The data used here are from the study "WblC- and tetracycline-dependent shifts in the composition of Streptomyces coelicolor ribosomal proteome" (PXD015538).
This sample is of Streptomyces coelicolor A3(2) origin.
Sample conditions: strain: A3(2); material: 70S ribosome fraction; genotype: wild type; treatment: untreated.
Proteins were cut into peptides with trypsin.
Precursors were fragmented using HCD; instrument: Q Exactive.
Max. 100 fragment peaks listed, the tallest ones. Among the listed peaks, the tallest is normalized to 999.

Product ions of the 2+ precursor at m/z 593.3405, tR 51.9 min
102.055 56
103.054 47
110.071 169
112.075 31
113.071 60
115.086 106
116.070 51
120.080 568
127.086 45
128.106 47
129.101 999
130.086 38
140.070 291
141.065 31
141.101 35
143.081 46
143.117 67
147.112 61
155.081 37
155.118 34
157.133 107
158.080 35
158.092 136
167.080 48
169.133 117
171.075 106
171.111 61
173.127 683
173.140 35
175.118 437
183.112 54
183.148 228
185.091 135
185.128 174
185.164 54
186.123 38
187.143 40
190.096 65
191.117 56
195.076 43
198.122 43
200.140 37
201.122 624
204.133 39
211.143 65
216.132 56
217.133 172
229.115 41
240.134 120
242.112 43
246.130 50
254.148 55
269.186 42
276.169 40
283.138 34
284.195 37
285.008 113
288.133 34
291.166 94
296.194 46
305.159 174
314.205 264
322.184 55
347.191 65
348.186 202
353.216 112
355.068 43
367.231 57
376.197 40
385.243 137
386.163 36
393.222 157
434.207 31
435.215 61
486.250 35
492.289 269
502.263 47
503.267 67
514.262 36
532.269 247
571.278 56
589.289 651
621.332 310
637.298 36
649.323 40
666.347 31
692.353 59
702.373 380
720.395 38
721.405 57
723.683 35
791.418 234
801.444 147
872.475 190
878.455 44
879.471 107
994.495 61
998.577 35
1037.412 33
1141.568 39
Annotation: 129.101 [y1-H2O] | 130.086 [y1-NH3] | 147.112 [y1] | 173.127 [a2] | 183.112 [b2-H2O] | 186.123 [y2-H2O] | 201.122 [b2] | 204.133 [y2] | 242.112 [internal GPS] | 284.195 [internal IAV] | 291.166 [y3] | 296.194 [b3-H2O] | 314.205 [b3] | 348.186 [y4] | 367.231 [b4-H2O] | 385.243 [b4] | 386.163 [internal PSGSG] | 435.215 [y5] | 514.262 [y6-H2O] | 532.269 [y6] | 571.278 [y7-H2O] | 589.289 [y7] | 702.373 [y8] | 801.444 [y9] | 872.475 [y10]
First choice: SLIAVIGPSGSGK
Est. probability: 99%
Chemical formula: C52H92N14O17 | Share of listed intensity explained: 44% | Bond coverage: 11 of 12 | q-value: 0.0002 | Source protein: ABC transporter ATP-binding protein (SCO1806, Q9AJX1) | Location: 335-347 | Taxon: Streptomyces coelicolor | Order not shown by the fragments: S1-L2